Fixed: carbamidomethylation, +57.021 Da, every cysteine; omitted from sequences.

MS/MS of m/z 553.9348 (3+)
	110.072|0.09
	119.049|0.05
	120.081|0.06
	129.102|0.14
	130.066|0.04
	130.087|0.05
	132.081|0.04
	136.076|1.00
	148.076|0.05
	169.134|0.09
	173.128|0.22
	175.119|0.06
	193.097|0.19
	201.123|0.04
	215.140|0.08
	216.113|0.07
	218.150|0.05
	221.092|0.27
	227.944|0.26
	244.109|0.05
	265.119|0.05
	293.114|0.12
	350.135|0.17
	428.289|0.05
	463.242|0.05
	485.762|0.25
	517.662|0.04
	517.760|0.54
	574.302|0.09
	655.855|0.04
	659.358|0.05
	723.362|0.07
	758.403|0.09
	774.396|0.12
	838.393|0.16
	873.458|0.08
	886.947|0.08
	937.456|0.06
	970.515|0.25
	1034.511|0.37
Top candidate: YGYEIPVDM[+15.9949]LCKR [99%]
Modifications: oxidation on M9
Elemental formula: C73H114N18O22S2
Monoisotopic mass: 1658.7797 Da
Precursor mass error: +1.8 ppm
Bonds covered: 8 of 12
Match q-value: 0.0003
Measured neutral mass: 1658.783 Da
Annotated peaks: 175.12 is y1, 463.24 is y3, 723.36 is y5, 838.39 is y6, 937.46 is y7, 1034.51 is y8, 517.76 is y8++, 574.30 is y9++, 221.09 is b2, 774.40 is y6-CH4SO, 873.46 is y7-CH4SO, 970.52 is y8-CH4SO, 485.76 is y8-CH4SO++, 193.10 is a2, 265.12 is YE-CO internal, 293.11 is YE internal, 350.14 is GYE internal, 136.08 is Imm-Y

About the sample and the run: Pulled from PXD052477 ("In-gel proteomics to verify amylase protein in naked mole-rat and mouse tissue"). The study's record names Mus musculus and Heterocephalus glaber. Experimental condition: extract: in-gel tryptic digest. enzyme=trypsin. Instrument: Orbitrap Exploris 480 (fragmentation by HCD).